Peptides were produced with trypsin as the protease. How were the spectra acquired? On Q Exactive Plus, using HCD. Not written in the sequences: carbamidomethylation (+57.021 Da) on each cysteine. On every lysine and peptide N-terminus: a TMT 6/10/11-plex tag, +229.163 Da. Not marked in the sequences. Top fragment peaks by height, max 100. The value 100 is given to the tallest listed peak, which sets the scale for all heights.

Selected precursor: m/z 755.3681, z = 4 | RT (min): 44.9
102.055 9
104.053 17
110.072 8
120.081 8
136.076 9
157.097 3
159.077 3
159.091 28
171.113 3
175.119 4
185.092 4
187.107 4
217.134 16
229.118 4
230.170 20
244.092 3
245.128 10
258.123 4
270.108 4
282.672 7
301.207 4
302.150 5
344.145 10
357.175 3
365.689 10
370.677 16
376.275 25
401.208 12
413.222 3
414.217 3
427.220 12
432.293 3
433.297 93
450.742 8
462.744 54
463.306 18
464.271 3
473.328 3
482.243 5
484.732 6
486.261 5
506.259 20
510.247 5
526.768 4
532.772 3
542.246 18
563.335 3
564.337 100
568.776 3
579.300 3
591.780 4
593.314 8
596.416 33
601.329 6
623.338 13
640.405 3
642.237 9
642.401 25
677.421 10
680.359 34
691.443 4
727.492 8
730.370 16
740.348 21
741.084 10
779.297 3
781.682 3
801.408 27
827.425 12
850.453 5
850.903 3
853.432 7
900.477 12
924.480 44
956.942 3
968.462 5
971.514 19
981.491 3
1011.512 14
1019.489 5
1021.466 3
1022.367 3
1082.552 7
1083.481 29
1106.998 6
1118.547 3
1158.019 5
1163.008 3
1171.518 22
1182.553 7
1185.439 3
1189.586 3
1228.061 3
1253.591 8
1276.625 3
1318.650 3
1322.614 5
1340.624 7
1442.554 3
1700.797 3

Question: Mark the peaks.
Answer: {"y(1)": 376.28, "y(2)": 433.30, "y(3)": 564.34, "y(3)^2": 282.67, "y(4)": 677.42, "y(10)": 1318.65, "b(1)": 301.21, "b(3)": 601.33, "b(4)": 730.37, "b(5)": 801.41, "b(6)": 900.48, "b(7)": 971.51, "b(12)": 1700.80, "b(12)^2": 850.90, "b(14)^2": 956.94, "b(15)^2": 1021.47, "b(17)^2": 1107.00, "b(18)^2": 1171.52, "b(19)^2": 1228.06, "b(18)-NH3^2": 1163.01, "int(NEI)": 357.18, "int(PDEGNE)": 642.24, "imm(E)": 102.06, "imm(M)": 104.05, "imm(H)": 110.07, "imm(Y)": 136.08, "imm(W)": 159.09, "whole tag": 230.17}

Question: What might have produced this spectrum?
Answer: AWNEAVAWYNEHPDEGNEIMGK (secure, 99%)

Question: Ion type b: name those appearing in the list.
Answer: b1, b3, b4, b5, b6, b7, b12, b14, b15, b17, b18 and b19.

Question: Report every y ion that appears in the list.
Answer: y1, y2, y3, y4 and y10.

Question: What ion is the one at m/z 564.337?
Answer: At m/z 564.337: y(3), corresponding to the last 3 residues (MGK), charge 1+.